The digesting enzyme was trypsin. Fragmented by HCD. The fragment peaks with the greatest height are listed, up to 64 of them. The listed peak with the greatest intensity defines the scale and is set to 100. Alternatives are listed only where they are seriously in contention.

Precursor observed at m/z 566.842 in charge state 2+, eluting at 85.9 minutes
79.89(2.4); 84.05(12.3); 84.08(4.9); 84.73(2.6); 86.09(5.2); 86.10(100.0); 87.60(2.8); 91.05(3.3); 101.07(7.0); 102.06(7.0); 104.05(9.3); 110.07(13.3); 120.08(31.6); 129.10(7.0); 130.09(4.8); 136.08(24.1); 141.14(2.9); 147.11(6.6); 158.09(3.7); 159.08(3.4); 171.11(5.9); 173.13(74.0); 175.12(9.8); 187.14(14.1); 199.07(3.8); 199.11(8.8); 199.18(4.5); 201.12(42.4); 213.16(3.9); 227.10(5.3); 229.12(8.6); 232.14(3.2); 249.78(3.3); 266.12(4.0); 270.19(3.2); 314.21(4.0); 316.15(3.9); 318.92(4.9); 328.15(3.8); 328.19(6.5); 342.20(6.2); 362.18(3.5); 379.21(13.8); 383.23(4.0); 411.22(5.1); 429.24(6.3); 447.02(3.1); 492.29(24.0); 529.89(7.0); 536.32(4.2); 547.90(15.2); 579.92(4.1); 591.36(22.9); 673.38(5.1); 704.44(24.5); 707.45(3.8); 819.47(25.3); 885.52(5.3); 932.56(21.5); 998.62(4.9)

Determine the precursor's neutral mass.
The value is 1131.669 Da, the product of (m/z − 1.00728) and 2.

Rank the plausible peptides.
SLLDLVIFGR, probability 99%

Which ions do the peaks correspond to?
[(86.10, "imm L/I"), (173.13, "a2+"), (201.12, "b2+"), (120.08, "imm F"), (819.47, "y7+"), (704.44, "y6+"), (492.29, "y4+"), (591.36, "y5+"), (932.56, "y8+"), (379.21, "y3+"), (175.12, "y1+"), (229.12, "int(LD)"), (328.19, "int(DLV)"), (429.24, "b4+"), (342.20, "int(LLD)"), (411.22, "b4-H2O+"), (314.21, "b3+"), (213.16, "int(LV)"), (158.09, "y1-NH3+"), (362.18, "y3-NH3+"), (232.14, "y2+")]